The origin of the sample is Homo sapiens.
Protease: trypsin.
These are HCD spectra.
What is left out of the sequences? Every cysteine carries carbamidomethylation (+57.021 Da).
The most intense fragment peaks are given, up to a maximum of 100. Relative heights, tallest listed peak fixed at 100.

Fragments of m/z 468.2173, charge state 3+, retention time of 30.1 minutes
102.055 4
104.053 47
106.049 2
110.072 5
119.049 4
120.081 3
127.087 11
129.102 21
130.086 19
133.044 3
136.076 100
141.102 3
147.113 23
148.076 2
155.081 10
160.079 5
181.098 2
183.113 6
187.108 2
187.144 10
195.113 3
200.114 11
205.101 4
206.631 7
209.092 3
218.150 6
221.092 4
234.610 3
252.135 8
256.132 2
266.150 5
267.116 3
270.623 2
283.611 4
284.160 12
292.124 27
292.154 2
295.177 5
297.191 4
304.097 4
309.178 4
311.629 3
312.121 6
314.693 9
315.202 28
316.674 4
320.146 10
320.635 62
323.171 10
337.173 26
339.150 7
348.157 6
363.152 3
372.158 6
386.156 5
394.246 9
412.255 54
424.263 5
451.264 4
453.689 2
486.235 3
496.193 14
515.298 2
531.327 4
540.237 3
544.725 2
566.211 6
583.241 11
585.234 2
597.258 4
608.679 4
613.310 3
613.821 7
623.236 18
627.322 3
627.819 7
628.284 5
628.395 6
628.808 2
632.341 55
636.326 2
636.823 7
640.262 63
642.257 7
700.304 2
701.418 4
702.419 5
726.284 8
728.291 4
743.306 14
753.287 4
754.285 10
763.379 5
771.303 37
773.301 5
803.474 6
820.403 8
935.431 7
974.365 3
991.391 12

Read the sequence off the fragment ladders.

Neutral mass 1401.630 Da (precursor m/z 468.2173, 3+).

Take water plus a proton (19.018) as the start and read the y series from the C-terminus:
y1 147.113: +128.095 = K
y2 218.150: +71.037 = A
y3 315.202: +97.052 = P
y4 412.255: +97.053 = P
y6 632.341: +220.086 = possibly G + Y
y7 763.379: +131.038 = M
y8 820.403: +57.024 = G
y9 935.431: +115.028 = D
From the last y ion up to MH+: 467.21 = unidentified residues

The b series goes from the N-terminus, and its starting value is a proton (1.007):
b? 200.114: +199.107 = possibly A + Q
b? 337.173: +137.059 = H
b? 583.241: +246.068 = possibly D + M
b? 640.262: +57.021 = G
b? 771.303: +131.041 = M
b? 991.391: +220.088 = possibly G + Y

Across the two ladders, b 337.173 to the complement of y 935.431: 131.04 = M

These singly charged ions give only part of the sequence: <gap 199.107>HMDGM<gap 220.088>PPAK.

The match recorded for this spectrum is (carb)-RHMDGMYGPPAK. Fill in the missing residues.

Gap 199.107 -> (carb)-R (199.107)
Gap 220.088 -> YG (220.085)
Peptide mass: 1401.628 Da (calculated).

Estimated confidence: 99%
Fragment matches:
104.053	imm(M)
110.072	imm(H)
127.087	internal GP-CO
129.102	y1-H2O
130.086	y1-NH3
136.076	imm(Y)
147.113	y1
155.081	internal GP
195.113	internal PP
200.114	b1
206.631	y4 2+
218.150	y2
221.092	internal YG
234.610	b3 2+
252.135	internal GPP
266.150	internal PPA
283.611	b4-NH3 2+
292.124	b4 2+
297.191	y3-H2O
304.097	internal MDG
309.178	a2
311.629	b5-H2O 2+
312.121	b5-NH3 2+
315.202	y3
316.674	y6 2+
320.146	b2-NH3
320.635	b5 2+
323.171	internal GPPA
337.173	b2
386.156	b6 2+
394.246	y4-H2O
412.255	y4
496.193	b8 2+
544.725	b9 2+
566.211	b4-NH3
583.241	b4
623.236	b5-NH3
632.341	y6
640.262	b5
743.306	a6
753.287	b6-H2O
763.379	y7
771.303	b6
820.403	y8
935.431	y9
974.365	b8-NH3
991.391	b8